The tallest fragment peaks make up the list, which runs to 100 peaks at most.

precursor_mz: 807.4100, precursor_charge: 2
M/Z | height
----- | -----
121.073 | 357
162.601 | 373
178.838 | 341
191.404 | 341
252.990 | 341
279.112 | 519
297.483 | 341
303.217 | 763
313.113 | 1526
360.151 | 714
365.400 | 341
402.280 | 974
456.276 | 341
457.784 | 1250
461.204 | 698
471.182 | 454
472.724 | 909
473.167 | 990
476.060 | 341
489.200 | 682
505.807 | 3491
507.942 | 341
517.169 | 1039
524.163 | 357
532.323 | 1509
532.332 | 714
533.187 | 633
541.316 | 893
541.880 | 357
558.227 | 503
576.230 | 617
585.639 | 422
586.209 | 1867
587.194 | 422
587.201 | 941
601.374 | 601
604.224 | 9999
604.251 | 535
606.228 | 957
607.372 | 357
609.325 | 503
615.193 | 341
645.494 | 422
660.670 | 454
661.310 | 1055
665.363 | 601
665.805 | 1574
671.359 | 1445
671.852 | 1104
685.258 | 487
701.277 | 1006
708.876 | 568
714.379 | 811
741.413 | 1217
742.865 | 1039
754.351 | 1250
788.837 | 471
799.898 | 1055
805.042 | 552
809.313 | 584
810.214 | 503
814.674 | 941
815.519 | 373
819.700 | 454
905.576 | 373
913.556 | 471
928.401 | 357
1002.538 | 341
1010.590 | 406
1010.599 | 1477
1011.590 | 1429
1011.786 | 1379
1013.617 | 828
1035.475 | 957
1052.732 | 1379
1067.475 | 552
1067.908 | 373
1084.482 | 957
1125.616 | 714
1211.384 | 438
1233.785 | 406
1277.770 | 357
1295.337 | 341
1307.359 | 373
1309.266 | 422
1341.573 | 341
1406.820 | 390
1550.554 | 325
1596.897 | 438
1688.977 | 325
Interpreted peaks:
ion	m/z
y2 +RK	303.217
y3 +V	402.280
y8	913.556
y9 +P	1010.599
y9^2	505.807
y10 +D	1125.616
y12^2 +SE	671.359
b4	360.151
b5 +E	489.200
b6 +D	604.224
b7 +P	701.277
b5-H2O	471.182
b6-H2O	586.209
b6-NH3	587.194
a5	461.204
a6	576.230
int PPSVVE	609.325
Match: ASNSEDPPSVVEVRK (confidence 99%)
Modifications: none; Elemental formula: C67H112N20O26; Mass error: -0.1 ppm; Bond coverage: 7 of 14; Protein match: Dipeptidyl peptidase 2 (Dpp7, Q9ET22); Position in protein: 459-473; Organism: Mus musculus; Neutral mass: 1612.805 Da; Order not shown by the fragments: A1-N3, P8-E12, R14-K15

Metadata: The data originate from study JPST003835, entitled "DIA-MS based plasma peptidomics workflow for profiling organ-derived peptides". The sample material stems from Mus musculus. Sample details: material: muscle; extract: endogenous peptide extract. Digestion protocol: none (no protease). Measurements were performed with timsTOF HT as the instrument.